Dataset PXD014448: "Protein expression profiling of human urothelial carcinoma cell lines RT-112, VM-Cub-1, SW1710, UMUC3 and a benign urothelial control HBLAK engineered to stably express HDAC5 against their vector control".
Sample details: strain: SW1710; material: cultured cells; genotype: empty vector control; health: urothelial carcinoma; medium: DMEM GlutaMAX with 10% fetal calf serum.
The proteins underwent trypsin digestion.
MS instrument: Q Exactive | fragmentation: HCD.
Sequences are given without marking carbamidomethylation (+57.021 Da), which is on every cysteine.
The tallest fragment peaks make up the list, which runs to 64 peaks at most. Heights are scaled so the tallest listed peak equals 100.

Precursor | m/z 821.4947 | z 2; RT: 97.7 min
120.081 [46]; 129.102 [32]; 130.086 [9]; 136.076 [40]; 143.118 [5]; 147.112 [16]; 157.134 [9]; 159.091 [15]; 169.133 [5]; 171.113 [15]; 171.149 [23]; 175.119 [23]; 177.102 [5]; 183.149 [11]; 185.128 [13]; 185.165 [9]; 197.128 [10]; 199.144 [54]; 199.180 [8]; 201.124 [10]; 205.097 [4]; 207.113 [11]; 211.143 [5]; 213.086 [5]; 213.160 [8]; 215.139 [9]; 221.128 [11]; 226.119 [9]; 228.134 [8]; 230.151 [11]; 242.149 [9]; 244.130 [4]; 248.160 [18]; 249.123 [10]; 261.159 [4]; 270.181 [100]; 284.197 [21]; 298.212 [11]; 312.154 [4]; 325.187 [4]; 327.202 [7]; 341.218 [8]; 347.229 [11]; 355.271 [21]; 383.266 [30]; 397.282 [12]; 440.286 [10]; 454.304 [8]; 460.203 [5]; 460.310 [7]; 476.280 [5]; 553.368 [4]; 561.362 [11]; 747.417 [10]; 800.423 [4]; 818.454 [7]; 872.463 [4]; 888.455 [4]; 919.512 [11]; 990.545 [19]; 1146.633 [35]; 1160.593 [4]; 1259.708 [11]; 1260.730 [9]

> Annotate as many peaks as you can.
y1 +K	147.11
y2 +T	248.16
y3 +V	347.23
y4 +L	460.31
y5 +T	561.36
y7 +AD	747.42
y8 +A	818.45
y9 +T	919.51
y10 +A	990.55
y12 +GV	1146.63
y13 +I	1259.71
b2 +VV	199.14
b3 +A	270.18
b4 +L	383.27
b6 +IG	553.37
y1-H2O	129.10
y1-NH3	130.09
y2-H2O	230.15
a2	171.15
a4	355.27
int(VA-CO)	143.12
int(AL-CO)	157.13
int(VA)	171.11
int(AL)	185.13
int(LV-CO)	185.17
int(TL-H2O)	197.13
int(VT)	201.12
int(LV)	213.16
int(TL)	215.14
int(ATA-H2O)	226.12
int(GVA)	228.13
int(ATA)	244.13
int(VAL)	284.20
int(ALI)	298.21
int(IGVA)	341.22
int(VALI)	397.28

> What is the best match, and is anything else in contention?
1. VVALIGVATAADTLVTK (confident)